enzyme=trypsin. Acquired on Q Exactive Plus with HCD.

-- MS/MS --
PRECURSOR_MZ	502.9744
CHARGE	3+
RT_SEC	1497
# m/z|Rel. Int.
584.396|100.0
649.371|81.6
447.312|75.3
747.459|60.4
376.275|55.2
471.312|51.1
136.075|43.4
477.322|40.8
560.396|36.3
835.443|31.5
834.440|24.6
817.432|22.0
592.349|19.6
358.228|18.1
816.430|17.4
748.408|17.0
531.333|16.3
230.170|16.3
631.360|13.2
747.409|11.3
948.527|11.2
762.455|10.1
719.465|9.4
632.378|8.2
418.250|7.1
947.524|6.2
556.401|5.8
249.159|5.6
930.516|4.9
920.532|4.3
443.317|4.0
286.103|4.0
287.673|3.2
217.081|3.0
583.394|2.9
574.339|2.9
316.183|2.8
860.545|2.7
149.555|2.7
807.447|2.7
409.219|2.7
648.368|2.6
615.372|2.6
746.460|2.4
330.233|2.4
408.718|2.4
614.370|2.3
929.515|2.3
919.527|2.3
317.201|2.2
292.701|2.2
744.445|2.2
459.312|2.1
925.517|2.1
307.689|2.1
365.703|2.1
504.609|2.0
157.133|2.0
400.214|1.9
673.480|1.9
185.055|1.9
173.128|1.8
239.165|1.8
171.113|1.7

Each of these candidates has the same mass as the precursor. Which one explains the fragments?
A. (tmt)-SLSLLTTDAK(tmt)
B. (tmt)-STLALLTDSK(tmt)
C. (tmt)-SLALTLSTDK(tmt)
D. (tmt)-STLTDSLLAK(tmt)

Option: D; peptide: (tmt)-STLTDSLLAK(tmt). Matched b and y ions by option: 3 for A, 4 for B, 3 for C and 11 for D.

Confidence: 0.99
Peak annotations:
376.28 → y1
447.31 → y2
560.40 → y3
673.48 → y4
317.20 → b1
418.25 → b2
531.33 → b3
632.38 → b4
747.41 → b5
834.44 → b6
947.52 → b7
614.37 → b4-H2O
816.43 → b6-H2O
929.52 → b7-H2O
919.53 → a7
316.18 → int. TLT
230.17 → cleaved tag